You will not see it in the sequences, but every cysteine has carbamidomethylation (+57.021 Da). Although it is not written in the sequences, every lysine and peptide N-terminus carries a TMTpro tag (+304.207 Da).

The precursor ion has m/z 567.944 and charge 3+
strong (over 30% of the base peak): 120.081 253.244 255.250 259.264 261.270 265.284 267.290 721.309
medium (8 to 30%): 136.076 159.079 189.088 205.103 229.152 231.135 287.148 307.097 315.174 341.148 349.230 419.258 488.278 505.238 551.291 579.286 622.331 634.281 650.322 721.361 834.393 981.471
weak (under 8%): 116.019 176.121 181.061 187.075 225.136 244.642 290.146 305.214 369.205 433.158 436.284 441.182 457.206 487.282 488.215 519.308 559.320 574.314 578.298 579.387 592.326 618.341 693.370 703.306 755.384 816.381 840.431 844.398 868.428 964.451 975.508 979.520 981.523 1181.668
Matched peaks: 290.15 y_2, 505.24 y_4, 634.28 y_5, 721.31 y_6, 834.39 y_7, 981.47 y_8, 419.26 b_1, 579.29 b_2, 650.32 b_3, 721.36 b_4, 868.43 b_5, 981.52 b_6, 488.22 y_4-NH3, 703.31 y_6-H2O, 816.38 y_7-H2O, 964.45 y_8-NH3, 551.29 a_2, 622.33 a_3, 693.37 a_4, 840.43 a_5, 120.08 F immonium, 305.21 cleaved tag
Rank 1: NCAAFLSESQDR, 99%
PTMs: only the fixed ones; Chemical formula: C64[13C]7H113N19[15N]2O25S; Share of listed intensity explained: 35%; Bond coverage: 9 of 11; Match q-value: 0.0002; From protein: ATP synthase peripheral stalk subunit d, mitochondrial (Atp5pd, G3GTF9); Residues: 100-111; Measured neutral mass: 1700.810 Da

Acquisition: Organism of origin: Cricetulus griseus. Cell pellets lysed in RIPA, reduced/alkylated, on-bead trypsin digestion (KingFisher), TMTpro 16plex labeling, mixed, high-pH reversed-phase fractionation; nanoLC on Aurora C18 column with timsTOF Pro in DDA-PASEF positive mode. Sample details: run type: fraction series; strain: CHO-K1 GS; material: cells; extract: tryptic peptides, high pH reversed-phase fraction; fraction: fraction 2. Proteolytic enzyme: trypsin. The experiment used timsTOF Pro as its mass spectrometer.